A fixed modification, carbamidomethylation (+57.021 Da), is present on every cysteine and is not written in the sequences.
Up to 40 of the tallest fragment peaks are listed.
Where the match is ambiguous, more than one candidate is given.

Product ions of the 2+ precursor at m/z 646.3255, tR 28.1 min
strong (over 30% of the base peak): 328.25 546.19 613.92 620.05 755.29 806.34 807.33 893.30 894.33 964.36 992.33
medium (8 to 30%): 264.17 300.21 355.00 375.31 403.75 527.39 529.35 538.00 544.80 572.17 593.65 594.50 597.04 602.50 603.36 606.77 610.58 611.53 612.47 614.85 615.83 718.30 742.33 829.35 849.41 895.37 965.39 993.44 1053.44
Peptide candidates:
1) SLVVSPHEDM[Oxidation]R[Label:13C(6)] [99%]
PTMs: oxidation on M10 and a heavy SILAC label on R11 | Molecular formula: C47[13C]6H88N16O19S | Monoisotopic mass: 1290.6334 Da | Mass error: +2.4 ppm | Matched intensity: 49% | Cleavages seen: 7 of 10 | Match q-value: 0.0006 | Precursor neutral mass: 1290.636 Da | Residues whose order the peaks leave open: S1-L2, P6-H7, M10-R11
Identified fragments: 300.21 -> b3; 328.25 -> y2; 403.75 -> y6++; 546.19 -> y9++; 572.17 -> y4; 806.34 -> y6; 807.33 -> y6 M+1; 849.41 -> b8; 893.30 -> y7; 894.33 -> y7 M+1; 964.36 -> b9; 965.39 -> b9 M+1; 992.33 -> y8; 993.44 -> y8 M+1

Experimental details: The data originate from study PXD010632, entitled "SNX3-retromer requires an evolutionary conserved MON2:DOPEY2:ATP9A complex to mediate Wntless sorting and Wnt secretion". organism=Homo sapiens. Sample conditions: strain: RPE-1; material: cell lysate; extract: GFP nanotrap immunoprecipitation; silac channels: GFP (light), GFP-SNX3 (medium), GFP-SNX12 (heavy). For digestion, trypsin was used. Fragmentation was carried out by CID, with LTQ Orbitrap Velos as the instrument. Fragment tolerance: 0.5 m/z.